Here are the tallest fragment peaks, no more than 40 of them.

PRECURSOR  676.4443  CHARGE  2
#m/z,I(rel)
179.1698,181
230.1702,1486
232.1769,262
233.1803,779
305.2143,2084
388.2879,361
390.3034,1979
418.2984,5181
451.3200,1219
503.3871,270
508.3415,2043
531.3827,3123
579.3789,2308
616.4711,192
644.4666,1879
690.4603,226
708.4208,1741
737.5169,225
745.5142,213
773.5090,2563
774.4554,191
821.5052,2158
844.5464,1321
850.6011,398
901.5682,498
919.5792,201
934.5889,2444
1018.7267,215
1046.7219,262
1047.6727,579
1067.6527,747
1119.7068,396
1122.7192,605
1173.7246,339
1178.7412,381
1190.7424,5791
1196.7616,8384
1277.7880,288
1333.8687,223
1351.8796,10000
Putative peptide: [TMTpro]-IILEAGK[TMTpro]
How sure: likely
Other candidates: [TMTpro]-ILLEAGK[TMTpro] (unlikely)
Leucine and isoleucine cannot be told apart here.
Labelled peaks, taking the likeliest candidate: 305.2143 whole tag | 390.3034 a1 | 418.2984 b1 | 451.3200 y1 | 503.3871 a2 | 508.3415 y2 | 531.3827 b2 | 579.3789 y3 | 616.4711 a3 | 644.4666 b3 | 708.4208 y4 | 745.5142 a4 | 773.5090 b4 | 821.5052 y5 | 844.5464 b5 | 901.5682 b6 | 934.5889 y6 | 1351.8796 prec

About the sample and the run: Biological source: Python bivittatus. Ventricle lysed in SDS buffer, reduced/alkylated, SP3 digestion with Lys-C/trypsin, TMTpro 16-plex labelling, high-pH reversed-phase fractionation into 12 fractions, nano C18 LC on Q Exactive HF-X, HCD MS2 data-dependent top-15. The sample: material: heart ventricle tissue; mixed: pooled feeding timepoints (TMT multiplex). enzyme=trypsin. The measurements were made on Q Exactive HF-X. Fragment peaks have been charge-reduced to 1+ wherever their charge could be determined.